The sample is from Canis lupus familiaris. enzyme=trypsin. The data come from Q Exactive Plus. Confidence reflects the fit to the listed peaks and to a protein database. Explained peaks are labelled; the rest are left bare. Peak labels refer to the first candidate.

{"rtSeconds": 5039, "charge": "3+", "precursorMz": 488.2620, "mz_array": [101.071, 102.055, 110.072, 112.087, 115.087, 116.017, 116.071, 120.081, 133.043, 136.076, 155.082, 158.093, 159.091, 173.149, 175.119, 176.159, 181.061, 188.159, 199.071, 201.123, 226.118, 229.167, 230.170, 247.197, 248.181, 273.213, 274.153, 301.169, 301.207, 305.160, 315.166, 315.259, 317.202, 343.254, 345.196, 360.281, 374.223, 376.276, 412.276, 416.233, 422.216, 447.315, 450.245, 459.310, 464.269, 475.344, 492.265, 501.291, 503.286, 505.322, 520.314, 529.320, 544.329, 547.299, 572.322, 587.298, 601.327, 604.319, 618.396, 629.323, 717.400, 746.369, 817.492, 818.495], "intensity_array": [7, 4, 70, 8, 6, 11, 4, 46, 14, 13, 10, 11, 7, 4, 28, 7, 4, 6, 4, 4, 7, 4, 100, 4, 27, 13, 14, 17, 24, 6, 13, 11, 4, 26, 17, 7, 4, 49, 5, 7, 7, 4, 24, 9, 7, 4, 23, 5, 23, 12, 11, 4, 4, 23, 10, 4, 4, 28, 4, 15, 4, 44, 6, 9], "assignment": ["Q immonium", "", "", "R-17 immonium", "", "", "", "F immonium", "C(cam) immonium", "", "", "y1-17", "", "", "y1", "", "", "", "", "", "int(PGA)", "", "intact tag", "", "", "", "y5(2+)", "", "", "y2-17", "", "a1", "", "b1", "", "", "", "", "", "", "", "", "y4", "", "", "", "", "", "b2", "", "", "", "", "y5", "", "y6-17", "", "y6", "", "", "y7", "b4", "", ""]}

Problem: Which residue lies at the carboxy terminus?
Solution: R, that is, arginine.

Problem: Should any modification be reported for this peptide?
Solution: Yes, this peptide has a TMT 6/10/11-plex tag on the N-terminus and carbamidomethylation on C2.

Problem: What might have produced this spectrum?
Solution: (+229.16)-LC(+57.02)QDLGPGAFR (confident, 99%)

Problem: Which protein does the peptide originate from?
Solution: Serpin family F member 2 (SERPINF2, A0A8I3P3Z6), residues 215 to 225; number of other genes with the same peptide: 2.

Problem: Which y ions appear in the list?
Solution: y1, y4, y5, y6 and y7.

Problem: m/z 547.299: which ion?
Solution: m/z 547.299 is assigned as y5, that is, the last 5 residues (PGAFR), charge 1+.

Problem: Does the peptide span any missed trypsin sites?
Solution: None.